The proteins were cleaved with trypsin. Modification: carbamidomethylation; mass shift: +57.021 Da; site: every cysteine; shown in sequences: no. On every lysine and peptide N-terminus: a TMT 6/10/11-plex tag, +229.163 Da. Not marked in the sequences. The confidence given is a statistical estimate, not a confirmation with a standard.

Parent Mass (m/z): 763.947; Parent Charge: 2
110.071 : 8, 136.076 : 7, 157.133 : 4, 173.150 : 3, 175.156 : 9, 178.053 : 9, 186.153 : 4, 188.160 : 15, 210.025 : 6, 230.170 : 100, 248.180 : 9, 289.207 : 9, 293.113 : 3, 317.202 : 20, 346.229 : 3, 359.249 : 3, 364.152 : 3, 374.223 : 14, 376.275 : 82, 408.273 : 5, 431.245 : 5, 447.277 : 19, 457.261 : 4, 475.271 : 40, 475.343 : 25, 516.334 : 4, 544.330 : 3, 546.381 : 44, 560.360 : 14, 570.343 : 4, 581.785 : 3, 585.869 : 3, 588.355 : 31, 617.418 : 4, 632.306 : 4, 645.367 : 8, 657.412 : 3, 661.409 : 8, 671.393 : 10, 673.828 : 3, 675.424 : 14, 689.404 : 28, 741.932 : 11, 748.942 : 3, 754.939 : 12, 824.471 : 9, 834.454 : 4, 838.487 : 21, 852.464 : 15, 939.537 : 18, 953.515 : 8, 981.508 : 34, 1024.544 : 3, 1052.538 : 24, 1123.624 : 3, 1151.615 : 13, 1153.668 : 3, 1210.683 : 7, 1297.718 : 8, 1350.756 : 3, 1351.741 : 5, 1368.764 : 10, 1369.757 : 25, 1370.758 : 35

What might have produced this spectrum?
SGTLTYEAVK
How sure: very high

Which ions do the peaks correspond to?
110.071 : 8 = ?, 136.076 : 7 = Imm-Y, 157.133 : 4 = ?, 173.150 : 3 = ?, 175.156 : 9 = ?, 178.053 : 9 = ?, 186.153 : 4 = ?, 188.160 : 15 = ?, 210.025 : 6 = ?, 230.170 : 100 = cleaved tag, 248.180 : 9 = ?, 289.207 : 9 = a1, 293.113 : 3 = internal YE, 317.202 : 20 = b1, 346.229 : 3 = a2, 359.249 : 3 = y1-NH3, 364.152 : 3 = internal YEA, 374.223 : 14 = b2, 376.275 : 82 = y1, 408.273 : 5 = ?, 431.245 : 5 = ?, 447.277 : 19 = a3, 457.261 : 4 = b3-H2O, 475.271 : 40 = b3, 475.343 : 25 = y2, 516.334 : 4 = ?, 544.330 : 3 = ?, 546.381 : 44 = y3, 560.360 : 14 = a4, 570.343 : 4 = b4-H2O, 581.785 : 3 = ?, 585.869 : 3 = ?, 588.355 : 31 = b4, 617.418 : 4 = ?, 632.306 : 4 = ?, 645.367 : 8 = ?, 657.412 : 3 = y4-H2O, 661.409 : 8 = a5, 671.393 : 10 = b5-H2O, 673.828 : 3 = ?, 675.424 : 14 = y4, 689.404 : 28 = b5, 741.932 : 11 = ?, 748.942 : 3 = ?, 754.939 : 12 = precursor-H2O++, 824.471 : 9 = a6, 834.454 : 4 = b6-H2O, 838.487 : 21 = y5, 852.464 : 15 = b6, 939.537 : 18 = y6, 953.515 : 8 = a7, 981.508 : 34 = b7, 1024.544 : 3 = a8, 1052.538 : 24 = b8, 1123.624 : 3 = a9, 1151.615 : 13 = b9, 1153.668 : 3 = y8, 1210.683 : 7 = y9, 1297.718 : 8 = ?, 1350.756 : 3 = ?, 1351.741 : 5 = ?, 1368.764 : 10 = ?, 1369.757 : 25 = ?, 1370.758 : 35 = ?

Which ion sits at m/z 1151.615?
It is b9 at m/z 1151.615: the first 9 residues (SGTLTYEAV), charge 1+.